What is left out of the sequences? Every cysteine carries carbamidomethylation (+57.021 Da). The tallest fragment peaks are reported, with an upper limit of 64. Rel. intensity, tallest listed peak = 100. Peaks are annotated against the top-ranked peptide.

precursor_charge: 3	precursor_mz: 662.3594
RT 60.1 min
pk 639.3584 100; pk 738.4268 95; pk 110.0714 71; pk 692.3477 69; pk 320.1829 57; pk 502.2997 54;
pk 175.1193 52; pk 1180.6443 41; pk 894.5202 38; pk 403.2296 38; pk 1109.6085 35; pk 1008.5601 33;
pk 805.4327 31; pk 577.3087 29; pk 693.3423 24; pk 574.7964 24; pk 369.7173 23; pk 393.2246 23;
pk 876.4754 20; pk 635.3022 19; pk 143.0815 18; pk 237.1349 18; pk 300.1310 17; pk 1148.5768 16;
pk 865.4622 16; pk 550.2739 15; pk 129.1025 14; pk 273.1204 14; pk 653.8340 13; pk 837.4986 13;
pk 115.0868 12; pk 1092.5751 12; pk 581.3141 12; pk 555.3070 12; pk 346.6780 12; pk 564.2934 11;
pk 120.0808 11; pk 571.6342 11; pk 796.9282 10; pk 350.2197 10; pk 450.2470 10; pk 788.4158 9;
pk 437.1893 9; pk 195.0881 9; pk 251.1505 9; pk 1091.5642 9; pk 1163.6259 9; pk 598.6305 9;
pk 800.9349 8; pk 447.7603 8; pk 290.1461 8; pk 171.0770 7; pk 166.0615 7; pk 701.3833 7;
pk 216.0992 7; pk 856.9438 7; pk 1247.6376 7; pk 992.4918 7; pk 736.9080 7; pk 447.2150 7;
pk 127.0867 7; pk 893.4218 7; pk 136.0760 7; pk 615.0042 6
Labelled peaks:
175.1193 → y1
290.1461 → y2
403.2296 → y3
502.2997 → y4
639.3584 → y5
320.1829 → y5++
738.4268 → y6
369.7173 → y6++
837.4986 → y7
894.5202 → y8
447.7603 → y8++
1008.5601 → y9
1109.6085 → y10
555.3070 → y10++
1180.6443 → y11
796.9282 → y15++
865.4622 → y16++
577.3087 → y16+++
615.0042 → y17+++
143.0815 → b1
393.2246 → b3
450.2470 → b4
564.2934 → b5
692.3477 → b6
346.6780 → b6++
805.4327 → b7
876.4754 → b8
1091.5642 → b10
1148.5768 → b11
574.7964 → b11++
273.1204 → y2-NH3
1092.5751 → y10-NH3
1163.6259 → y11-NH3
856.9438 → y16-NH3++
115.0868 → a1
195.0881 → internal HG
216.0992 → internal TN
237.1349 → internal VH
251.1505 → internal IH
300.1310 → internal GNQ
350.2197 → internal HVI
437.1893 → internal HGNQ
110.0714 → immonium H
Likeliest peptide: (+43.01)-VIHGNQIATNGVVHVIDR (0.90)
Theoretical neutral mass: 1984.0603 Da; Precursor error: -2.0 ppm; Matched intensity: 84%; Cleavages seen: 17 of 17; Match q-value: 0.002; Organism: Mus musculus; Precursor neutral mass: 1984.056 Da; Order taken from the database: none

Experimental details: Taxonomy: Mus musculus. The sample: material: extracellular matrix deposited by neonatal dermal fibroblasts; genotype: Spag17 heterozygous; extract: decellularized matrix, urea solubilized, deglycosylated, Lys-C/trypsin digest. The digestion used trypsin. Acquisition instrument: LTQ Orbitrap Velos.